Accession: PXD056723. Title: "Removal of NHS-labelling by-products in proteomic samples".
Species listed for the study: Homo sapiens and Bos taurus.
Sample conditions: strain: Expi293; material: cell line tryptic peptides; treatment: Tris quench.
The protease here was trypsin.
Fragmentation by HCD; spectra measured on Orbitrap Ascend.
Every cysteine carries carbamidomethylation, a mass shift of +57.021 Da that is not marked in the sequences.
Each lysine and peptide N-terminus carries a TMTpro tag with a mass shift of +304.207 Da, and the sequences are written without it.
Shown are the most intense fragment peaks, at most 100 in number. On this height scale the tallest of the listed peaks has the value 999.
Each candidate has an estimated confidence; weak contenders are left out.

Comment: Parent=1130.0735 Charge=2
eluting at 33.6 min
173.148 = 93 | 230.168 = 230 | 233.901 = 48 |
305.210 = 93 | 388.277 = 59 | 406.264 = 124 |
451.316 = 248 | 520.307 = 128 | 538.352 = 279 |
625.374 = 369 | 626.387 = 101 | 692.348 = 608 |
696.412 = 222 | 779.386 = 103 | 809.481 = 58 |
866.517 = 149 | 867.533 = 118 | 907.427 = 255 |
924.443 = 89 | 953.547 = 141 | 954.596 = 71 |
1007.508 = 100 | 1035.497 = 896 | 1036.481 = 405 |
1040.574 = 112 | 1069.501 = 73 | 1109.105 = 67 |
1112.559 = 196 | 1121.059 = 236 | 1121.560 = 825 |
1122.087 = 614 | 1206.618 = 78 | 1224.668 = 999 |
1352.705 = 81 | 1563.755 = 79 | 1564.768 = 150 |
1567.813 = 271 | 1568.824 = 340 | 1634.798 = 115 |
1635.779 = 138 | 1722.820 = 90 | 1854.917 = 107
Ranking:
- TNGDSQQPSSSGLASSK | 0.99
Formula: C80[13C]14H157N23[15N]4O36; Precursor mass error: -13.8 ppm; Bonds covered: 13 of 16; From protein: Nuclear pore complex protein Nup50 (NUP50, Q9UKX7); Position in protein: 133-149; Neutral mass: 2258.132 Da
Ion assignments:
305.21	tag ion
406.26	b1
451.32	y1
520.31	b2
538.35	y2
625.37	y3
692.35	b4
696.41	y4
779.39	b5
866.52	y6
907.43	b6
953.55	y7
1035.50	b7
1040.57	y8
1121.06	precursor-H2O²⁺
1121.56	precursor-NH3²⁺
1224.67	y10
1352.71	y11
1563.76	b13
1567.81	y13
1568.82	y13 isotope
1634.80	b14
1722.82	y15-NH3